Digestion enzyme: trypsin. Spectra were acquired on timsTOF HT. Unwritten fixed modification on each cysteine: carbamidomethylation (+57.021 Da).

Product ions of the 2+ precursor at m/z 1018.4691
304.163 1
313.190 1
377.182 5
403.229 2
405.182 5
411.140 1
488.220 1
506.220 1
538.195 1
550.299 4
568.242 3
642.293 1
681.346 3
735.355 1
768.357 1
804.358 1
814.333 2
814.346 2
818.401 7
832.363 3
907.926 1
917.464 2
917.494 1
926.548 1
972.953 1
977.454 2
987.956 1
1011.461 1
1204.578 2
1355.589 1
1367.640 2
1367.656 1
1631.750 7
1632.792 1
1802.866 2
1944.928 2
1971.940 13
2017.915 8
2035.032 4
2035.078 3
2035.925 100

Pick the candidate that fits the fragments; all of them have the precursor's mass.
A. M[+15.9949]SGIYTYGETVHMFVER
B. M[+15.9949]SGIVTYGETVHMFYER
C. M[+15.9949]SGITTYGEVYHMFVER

M[+15.9949]SGIYTYGETVHMFVER, labeled A. Matching b and y ions: 13 for A, 4 for B and 9 for C.

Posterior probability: 99%
Fragment assignments:
304.16 y2
403.23 y3
550.30 y4
681.35 y5
818.40 y6
917.46 y7
1204.58 y10
1367.64 y11
1631.75 y13
405.18 b4
568.24 b5
832.36 b7
1355.59 b12
768.36 b7-CH4SO
814.35 b7-H2O
377.18 a4
804.36 a7
2035.93 prec